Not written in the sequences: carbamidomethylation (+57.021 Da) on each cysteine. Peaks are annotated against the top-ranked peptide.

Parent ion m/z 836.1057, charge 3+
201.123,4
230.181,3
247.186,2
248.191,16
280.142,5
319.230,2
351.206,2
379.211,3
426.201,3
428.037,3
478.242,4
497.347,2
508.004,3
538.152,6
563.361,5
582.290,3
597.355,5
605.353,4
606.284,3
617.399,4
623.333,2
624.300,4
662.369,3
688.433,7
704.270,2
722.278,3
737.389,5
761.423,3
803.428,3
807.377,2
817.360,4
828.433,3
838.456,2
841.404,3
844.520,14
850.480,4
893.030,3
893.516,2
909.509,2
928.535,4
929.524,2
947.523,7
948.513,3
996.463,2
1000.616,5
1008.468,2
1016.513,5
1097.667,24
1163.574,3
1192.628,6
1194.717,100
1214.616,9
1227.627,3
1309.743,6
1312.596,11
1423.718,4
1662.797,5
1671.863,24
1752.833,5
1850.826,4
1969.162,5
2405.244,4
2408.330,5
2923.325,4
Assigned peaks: 248.191 y2, 319.230 y3, 617.399 y7, 688.433 y8, 844.520 y10, 1000.616 y12, 1097.667 y13, 1194.717 y14, 1309.743 y15, 893.030 y19^2, 928.535 y20^2, 1969.162 y21, 538.152 b5, 722.278 b7, 1312.596 b12, 1662.797 b16, 230.181 y2-H2O, 624.300 b7-H3PO4, 704.270 b7-H2O, 737.389 b8-H3PO4, 817.360 b8-H2O, 1214.616 b12-H3PO4, 351.206 internal PPGV, 478.242 internal TEK[Label:2H(4)]D
Peptide matches:
* T[Phospho]PSGDLAITEK[Label:2H(4)]DPPGVGVAGVAAAPK[Label:2H(4)]	0.60
* TPS[Phospho]GDLAITEK[Label:2H(4)]DPPGVGVAGVAAAPK[Label:2H(4)]	0.40
Protein: Tyrosine-protein kinase ABL2 (ABL2, P42684)
Protein positions: 864-889

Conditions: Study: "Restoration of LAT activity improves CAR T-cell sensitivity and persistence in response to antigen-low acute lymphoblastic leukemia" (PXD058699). The biological material was derived from Homo sapiens. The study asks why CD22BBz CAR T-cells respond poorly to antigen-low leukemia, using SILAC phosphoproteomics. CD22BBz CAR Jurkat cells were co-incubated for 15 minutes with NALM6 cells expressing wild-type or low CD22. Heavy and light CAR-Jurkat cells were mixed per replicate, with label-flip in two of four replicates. The protease used was trypsin. Instrument used: Q Exactive HF-X. Charge deconvolution was applied to those fragments whose charge was readable.